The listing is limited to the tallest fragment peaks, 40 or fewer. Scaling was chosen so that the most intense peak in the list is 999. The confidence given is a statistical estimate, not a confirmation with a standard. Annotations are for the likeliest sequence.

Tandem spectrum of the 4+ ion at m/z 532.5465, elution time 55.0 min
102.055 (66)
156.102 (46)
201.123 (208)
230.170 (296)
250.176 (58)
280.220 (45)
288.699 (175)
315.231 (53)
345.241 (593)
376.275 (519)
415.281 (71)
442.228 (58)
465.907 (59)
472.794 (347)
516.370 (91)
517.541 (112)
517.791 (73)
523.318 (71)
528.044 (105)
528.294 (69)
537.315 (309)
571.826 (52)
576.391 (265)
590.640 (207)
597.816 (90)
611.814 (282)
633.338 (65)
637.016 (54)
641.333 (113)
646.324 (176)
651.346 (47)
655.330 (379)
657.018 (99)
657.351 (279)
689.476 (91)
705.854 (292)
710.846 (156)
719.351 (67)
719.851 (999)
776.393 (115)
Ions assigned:
imm E	102.055
tag ion	230.170
y2^2	288.699
y3^2	345.241
y1	376.275
b3^2	415.281
b4^2	472.794
prec-H2O^4	528.044
prec-NH3^4	528.294
b5^2	537.315
y2	576.391
b6^2	611.814
b7-H2O^2	646.324
b7^2	655.330
y3	689.476
b8-H2O^2	710.846
b8^2	719.851
b9^2	776.393
Sequence: [TMT6plex]-K[TMT6plex]LEDEC[Methylthio]SELK[Lactyl]K[TMT6plex] (moderate, 75%) or another sequence or form (very weak, 25%)
Observed mass: 2126.157 Da

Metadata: The biological source of the sample is Mus musculus. Proteins were proteolysed with trypsin. Instrument of acquisition: Orbitrap Fusion Lumos.